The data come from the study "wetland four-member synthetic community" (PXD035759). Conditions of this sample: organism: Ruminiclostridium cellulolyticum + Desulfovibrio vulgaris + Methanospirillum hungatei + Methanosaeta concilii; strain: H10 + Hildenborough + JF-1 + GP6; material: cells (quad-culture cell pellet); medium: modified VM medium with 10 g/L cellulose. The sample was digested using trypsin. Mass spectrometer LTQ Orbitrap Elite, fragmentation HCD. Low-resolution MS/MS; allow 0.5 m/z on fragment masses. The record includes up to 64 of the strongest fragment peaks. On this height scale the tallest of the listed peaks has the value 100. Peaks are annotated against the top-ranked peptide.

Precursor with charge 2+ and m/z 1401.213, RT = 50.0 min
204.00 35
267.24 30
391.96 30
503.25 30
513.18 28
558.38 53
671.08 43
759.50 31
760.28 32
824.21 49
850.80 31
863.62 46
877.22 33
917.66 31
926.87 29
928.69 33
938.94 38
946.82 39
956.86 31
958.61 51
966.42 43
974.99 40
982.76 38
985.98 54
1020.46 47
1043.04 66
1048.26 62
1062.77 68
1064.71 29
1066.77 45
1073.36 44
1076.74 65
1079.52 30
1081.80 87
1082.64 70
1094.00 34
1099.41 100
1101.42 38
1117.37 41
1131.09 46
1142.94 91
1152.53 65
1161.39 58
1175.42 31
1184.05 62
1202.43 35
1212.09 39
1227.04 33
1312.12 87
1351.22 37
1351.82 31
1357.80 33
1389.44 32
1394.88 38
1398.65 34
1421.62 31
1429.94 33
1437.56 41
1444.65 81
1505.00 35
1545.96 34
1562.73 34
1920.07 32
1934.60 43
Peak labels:
- 204.00: y2
- 558.38: y6
- 1444.65: y15
- 1920.07: y19
- 1357.80: b13
Interpretation: AIGDPLSIDTKFVALGDNDTVTPAADGK
Probability correct: 60%
Other contenders: something unlisted [40%]
Observed mass: 2800.411 Da